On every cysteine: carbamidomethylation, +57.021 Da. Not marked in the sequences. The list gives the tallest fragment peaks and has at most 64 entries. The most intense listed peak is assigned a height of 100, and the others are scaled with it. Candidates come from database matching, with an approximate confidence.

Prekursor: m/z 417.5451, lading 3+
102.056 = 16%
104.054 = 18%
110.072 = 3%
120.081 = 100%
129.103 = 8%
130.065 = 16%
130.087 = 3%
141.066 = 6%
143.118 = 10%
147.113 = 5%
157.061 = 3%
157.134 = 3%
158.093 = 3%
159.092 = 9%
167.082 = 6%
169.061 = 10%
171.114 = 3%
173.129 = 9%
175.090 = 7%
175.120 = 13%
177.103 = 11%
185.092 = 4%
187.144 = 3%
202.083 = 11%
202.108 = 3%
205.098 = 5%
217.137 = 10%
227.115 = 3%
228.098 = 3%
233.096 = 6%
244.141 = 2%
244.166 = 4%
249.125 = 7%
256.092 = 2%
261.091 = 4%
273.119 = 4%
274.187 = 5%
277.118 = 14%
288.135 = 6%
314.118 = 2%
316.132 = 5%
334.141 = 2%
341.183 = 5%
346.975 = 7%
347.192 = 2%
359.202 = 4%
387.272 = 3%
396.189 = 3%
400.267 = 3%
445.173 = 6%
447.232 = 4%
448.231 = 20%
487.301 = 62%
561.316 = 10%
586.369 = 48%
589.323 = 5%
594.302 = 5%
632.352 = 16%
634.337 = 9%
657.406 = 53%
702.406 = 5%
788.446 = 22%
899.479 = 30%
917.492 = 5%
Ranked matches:
1. EGFEMAVSRPK (very strong, 99%)
PTMs: none; Formula: C54H87N15O17S; Precursor error: +0.8 ppm; Precursor neutral mass: 1249.613 Da
Peaks accounted for: a1 (102.056); imm. M (104.054); imm. F (120.081); y1-H2O (129.103); y1-NH3 (130.087); int. AV-CO (143.118); y1 (147.113); b2-H2O (169.061); int. AV (171.114); int. GF-CO (177.103); int. GF (205.098); int. EM-CO (233.096); int. SR (244.141); y2 (244.166); int. FE-CO (249.125); int. EM (261.091); int. FE (277.118); b3-H2O (316.132); b3 (334.141); y3 (400.267); b4-H2O (445.173); y4 (487.301); y5 (586.369); y6 (657.406); y7 (788.446); y8-H2O (899.479); y8 (917.492)

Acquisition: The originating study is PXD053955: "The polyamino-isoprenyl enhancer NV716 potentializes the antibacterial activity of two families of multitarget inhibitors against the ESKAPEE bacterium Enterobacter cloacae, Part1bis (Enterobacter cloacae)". The sample was sourced from Enterobacter cloacae. Recorded for this sample: strain: ATCC 23355; material: cell lysate; extract: streptavidin enrichment of click-labelled proteins. Proteins were cut into peptides with trypsin. For these measurements the instrument was Q Exactive Plus. Fragments with a clear isotope pattern were recalculated as singly charged ions.